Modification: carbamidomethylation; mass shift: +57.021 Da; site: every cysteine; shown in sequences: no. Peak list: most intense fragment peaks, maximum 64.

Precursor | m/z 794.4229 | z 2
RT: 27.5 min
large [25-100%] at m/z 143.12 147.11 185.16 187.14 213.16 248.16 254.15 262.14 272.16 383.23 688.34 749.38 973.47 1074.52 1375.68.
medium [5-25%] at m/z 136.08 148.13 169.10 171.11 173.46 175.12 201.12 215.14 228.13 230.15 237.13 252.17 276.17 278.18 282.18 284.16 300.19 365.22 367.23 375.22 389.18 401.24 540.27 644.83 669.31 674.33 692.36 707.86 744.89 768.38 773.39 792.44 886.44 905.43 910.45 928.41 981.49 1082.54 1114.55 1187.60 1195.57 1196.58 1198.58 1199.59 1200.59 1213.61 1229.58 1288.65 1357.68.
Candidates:
- VISTITSHGPGYLDK, probability 0.99
Modifications: none
Calculated monoisotopic mass: 1586.8304 Da
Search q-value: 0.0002
Observed mass: 1586.831 Da
Order taken from the database: P10-Y12
Marked peaks:
- a2, 185.16
- y10, 1074.52
- y13, 1375.68
- y7, 749.38
- b2, 213.16
- y1, 147.11
- y13^2, 688.34
- b4-18, 383.23
- y2, 262.14
- y9, 973.47
- int(TI-28), 187.14
- y6, 692.36
- y8, 886.44
- y11, 1187.60
- y3, 375.22
- y12, 1288.65
- imm Y, 136.08
- int(TI), 215.14
- b3-18, 282.18
- b3, 300.19
- b4, 401.24
- y14^2, 744.89
- b12, 1213.61
- y12^2, 644.83
- y13-18, 1357.68
- int(IS), 201.12

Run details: Digested with trypsin. Instrument: Orbitrap Fusion; fragmentation: HCD.